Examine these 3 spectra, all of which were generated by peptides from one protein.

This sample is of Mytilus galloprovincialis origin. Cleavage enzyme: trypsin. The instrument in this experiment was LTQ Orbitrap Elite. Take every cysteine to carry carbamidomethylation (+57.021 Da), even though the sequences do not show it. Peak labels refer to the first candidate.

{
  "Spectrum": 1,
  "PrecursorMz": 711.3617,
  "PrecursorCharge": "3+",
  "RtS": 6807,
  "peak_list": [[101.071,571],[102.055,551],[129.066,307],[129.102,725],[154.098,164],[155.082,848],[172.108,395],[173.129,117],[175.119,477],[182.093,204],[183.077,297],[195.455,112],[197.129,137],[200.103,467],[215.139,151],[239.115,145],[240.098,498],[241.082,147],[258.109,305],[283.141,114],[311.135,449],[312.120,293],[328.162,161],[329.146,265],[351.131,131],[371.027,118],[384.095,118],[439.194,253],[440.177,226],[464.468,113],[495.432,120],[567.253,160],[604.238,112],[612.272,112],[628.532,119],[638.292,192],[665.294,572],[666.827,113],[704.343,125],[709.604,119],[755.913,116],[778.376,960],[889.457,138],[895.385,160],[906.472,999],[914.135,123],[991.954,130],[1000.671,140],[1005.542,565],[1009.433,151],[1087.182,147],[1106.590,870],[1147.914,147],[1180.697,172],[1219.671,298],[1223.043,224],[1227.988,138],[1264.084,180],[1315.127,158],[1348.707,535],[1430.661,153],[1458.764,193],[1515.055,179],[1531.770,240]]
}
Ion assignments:
- 906.47: y7
- 778.38: y6
- 1106.59: y9
- 665.29: y5
- 101.07: a1
- 1005.54: y8
- 102.06: imm E
- 1348.71: y11
- 240.10: EQ-H2O internal
- 175.12: y1
- 200.10: b2
- 311.14: b3-H2O
- 172.11: a2
- 258.11: EQ internal
- 1219.67: y10
- 183.08: b2-NH3
- 312.12: b3-NH3
- 329.15: b3
- 439.19: b4-H2O
- 440.18: b4-NH3
- 182.09: b2-H2O
- 1458.76: y12-H2O
- 638.29: b6-H2O
- 328.16: QQA internal
- 567.25: b5-H2O
- 895.39: b8-H2O
- 215.14: LT internal
- 197.13: LT-H2O internal
Hits: {"QAEQQAQELTVKLTEMER": 0.99}

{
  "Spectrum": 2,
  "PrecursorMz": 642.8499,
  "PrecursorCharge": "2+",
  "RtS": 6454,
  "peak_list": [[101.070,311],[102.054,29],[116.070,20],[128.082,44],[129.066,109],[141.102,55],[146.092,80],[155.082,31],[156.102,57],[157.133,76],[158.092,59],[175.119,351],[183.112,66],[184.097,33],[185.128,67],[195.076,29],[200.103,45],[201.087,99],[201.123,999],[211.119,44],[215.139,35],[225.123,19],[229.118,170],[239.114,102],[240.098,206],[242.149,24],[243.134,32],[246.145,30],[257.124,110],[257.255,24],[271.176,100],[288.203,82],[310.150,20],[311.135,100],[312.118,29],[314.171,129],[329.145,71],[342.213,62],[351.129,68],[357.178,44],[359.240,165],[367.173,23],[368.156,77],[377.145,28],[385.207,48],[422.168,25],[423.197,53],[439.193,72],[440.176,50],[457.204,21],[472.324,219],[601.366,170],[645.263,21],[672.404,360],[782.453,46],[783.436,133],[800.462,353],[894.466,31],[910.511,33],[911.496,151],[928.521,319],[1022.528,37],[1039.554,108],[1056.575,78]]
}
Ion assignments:
- 201.12: a2
- 672.40: y6
- 800.46: y7
- 175.12: y1
- 928.52: y8
- 101.07: imm Q
- 472.32: y4
- 601.37: y5
- 229.12: b2
- 359.24: y3
- 911.50: y8-NH3
- 783.44: y7-NH3
- 314.17: AEL internal
- 257.12: QQ internal
- 1039.55: y9-NH3
- 311.14: QAE-H2O internal
- 271.18: y2-NH3
- 201.09: AE internal
- 288.20: y2
- 1056.58: y9
- 157.13: LA-CO internal
- 329.15: QAE internal
- 185.13: LA internal
- 342.21: y3-NH3
- 158.09: y1-NH3
- 385.21: AELA internal
- 782.45: y7-H2O
- 200.10: QA internal
- 357.18: b3
- 215.14: EL-CO internal
- 910.51: y8-H2O
- 243.13: EL internal
- 102.05: imm E
- 242.15: LQ internal
- 457.20: QQAE internal
- 225.12: EL-H2O internal
Hits: {"DLQQQAELAIR": 0.99}

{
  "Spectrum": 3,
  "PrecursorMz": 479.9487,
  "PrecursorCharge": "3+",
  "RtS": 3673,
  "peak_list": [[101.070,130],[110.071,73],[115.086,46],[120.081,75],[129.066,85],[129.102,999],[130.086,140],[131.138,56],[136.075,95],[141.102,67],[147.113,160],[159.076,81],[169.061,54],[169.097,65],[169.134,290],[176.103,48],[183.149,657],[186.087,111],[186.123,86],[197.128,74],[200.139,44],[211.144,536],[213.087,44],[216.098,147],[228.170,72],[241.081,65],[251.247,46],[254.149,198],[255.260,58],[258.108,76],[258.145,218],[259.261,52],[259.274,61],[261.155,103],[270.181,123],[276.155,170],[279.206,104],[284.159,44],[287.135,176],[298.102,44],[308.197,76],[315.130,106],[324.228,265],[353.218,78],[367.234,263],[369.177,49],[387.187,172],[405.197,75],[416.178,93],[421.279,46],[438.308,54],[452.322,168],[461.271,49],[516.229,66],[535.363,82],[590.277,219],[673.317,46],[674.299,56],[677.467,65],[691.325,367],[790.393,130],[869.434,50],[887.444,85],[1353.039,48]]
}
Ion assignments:
- 129.10: y1-H2O
- 211.14: b2-NH3
- 691.33: y6
- 324.23: PLL internal
- 590.28: y5
- 258.15: y2-H2O
- 287.14: TGQ internal
- 387.19: y3-H2O
- 276.16: y2
- 452.32: KPLL internal
- 147.11: y1
- 130.09: y1-NH3
- 101.07: imm Q
- 790.39: y7
- 315.13: GQE internal
- 416.18: TGQE internal
- 887.44: y8
- 308.20: b3-NH3
- 405.20: y3
- 228.17: b2
- 516.23: y4-NH3
- 674.30: y6-NH3
- 438.31: b4
- 869.43: y8-H2O
- 421.28: b4-NH3
- 673.32: y6-H2O
Hits: {"VKPLLPVTGQEEK": 0.99}

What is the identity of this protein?
Myosin heavy chain (MGAL_10B062845, A0A8B6EPW8).

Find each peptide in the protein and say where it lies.
VKPLLPVTGQEEK (366-378), QAEQQAQELTVKLTEMER (781-798), DLQQQAELAIR (1153-1163).

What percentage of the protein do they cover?
3% (42 of 1489 residues).